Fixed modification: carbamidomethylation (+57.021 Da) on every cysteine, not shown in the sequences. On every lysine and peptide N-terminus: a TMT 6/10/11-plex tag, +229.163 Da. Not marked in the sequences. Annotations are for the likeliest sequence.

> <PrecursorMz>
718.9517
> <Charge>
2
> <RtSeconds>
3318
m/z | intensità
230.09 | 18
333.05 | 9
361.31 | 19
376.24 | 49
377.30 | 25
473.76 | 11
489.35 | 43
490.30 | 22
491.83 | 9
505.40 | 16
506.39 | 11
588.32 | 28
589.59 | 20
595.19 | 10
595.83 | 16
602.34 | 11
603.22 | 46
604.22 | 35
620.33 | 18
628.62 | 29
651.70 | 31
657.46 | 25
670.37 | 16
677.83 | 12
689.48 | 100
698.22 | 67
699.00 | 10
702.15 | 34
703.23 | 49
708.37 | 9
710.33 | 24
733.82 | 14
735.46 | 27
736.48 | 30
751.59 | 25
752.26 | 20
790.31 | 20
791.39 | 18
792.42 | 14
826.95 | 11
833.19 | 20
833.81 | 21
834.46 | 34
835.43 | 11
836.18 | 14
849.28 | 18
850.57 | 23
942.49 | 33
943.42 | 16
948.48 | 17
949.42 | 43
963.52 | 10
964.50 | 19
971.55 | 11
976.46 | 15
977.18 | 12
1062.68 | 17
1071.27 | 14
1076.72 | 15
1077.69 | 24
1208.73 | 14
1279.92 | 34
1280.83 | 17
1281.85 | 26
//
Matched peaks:
* 376.24 = y1
* 489.35 = y2
* 588.32 = y3
* 735.46 = y4
* 834.46 = y5
* 963.52 = y6
* 1076.72 = y7
* 361.31 = b1
* 603.22 = b3
* 702.15 = b4
* 849.28 = b5
* 948.48 = b6
* 333.05 = a1
* 835.43 = y5 13C
Putative peptide: MLEVFVLK
P(correct): 99%
PTMs: only the fixed ones
Error: +0.7 ppm
Organism: Homo sapiens
Neutral mass: 1435.889 Da

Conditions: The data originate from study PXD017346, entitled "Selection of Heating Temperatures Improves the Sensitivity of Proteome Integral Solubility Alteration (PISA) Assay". The sample originates from Homo sapiens. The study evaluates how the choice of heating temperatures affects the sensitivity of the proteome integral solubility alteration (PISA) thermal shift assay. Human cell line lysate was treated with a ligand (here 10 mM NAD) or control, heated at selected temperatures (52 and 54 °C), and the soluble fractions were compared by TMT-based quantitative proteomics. Lysates reduced (TCEP), alkylated (iodoacetamide), SP3 on-bead Lys-C/trypsin digestion, TMT labelling, pooling, high-pH reversed-phase fractionation into 24 fractions; LC-MS/MS with FAIMS on Orbitrap Fusion. Sample details: material: cell line lysate. The sample was digested using trypsin. Fragmentation was carried out by CID, with Orbitrap Fusion as the instrument. Expect fragment mass errors of up to 0.5 m/z.